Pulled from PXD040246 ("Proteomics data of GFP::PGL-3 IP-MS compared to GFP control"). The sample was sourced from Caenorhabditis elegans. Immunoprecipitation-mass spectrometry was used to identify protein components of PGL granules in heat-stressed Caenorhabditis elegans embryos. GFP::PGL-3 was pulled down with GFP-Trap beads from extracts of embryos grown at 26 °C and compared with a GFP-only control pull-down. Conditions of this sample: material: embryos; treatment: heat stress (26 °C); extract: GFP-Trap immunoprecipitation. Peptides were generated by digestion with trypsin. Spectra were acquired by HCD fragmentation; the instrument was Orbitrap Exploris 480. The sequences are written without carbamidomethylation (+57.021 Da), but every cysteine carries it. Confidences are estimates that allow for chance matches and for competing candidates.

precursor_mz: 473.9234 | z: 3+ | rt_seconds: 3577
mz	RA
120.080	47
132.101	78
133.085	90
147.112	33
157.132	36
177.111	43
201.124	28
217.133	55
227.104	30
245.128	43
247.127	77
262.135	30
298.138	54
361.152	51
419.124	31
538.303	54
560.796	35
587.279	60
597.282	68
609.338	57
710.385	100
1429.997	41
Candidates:
1. LADPEALTAFMLK 0.90
Bonds covered: 6 of 12; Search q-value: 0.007; Taxon: Caenorhabditis elegans; Observed mass: 1418.748 Da
Fragment matches:
ion	m/z
y6	710.385
b6	597.282
y5	609.338
y4	538.303
int PEA	298.138
Imm-F	120.080
a2	157.132
y10²⁺	560.796
y1	147.112